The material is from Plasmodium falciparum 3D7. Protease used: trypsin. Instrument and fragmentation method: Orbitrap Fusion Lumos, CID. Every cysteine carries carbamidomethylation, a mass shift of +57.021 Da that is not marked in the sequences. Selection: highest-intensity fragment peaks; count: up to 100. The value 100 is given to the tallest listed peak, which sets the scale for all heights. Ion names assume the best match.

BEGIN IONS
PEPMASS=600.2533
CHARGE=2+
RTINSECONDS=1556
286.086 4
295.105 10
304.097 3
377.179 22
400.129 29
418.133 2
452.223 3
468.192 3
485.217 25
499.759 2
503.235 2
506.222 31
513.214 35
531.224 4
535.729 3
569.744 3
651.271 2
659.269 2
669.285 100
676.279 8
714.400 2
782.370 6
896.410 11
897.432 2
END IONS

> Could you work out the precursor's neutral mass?
M = (m/z − 1.00728) × 2 = 1198.492 Da.

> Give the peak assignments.
286.086 b2-H2O+ | 304.097 b2+ | 377.179 y3+ | 400.129 b3-H2O+ | 506.222 y4+ | 513.214 b4-H2O+ | 531.224 b4+ | 651.271 y5-H2O+ | 669.285 y5+ | 676.279 b5-H2O+ | 782.370 y6+ | 896.410 y7+

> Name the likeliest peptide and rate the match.
E[Methyl]CNIYESDR
Chance of being right: 0.90

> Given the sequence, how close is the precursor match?
The m/z should be 600.2535 in theory, so the error is -0.3 ppm.

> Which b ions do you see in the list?
b2 and b4.

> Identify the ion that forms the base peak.
The annotation at m/z 669.285 is y5+, which stands for the last 5 residues (YESDR), charge 1+.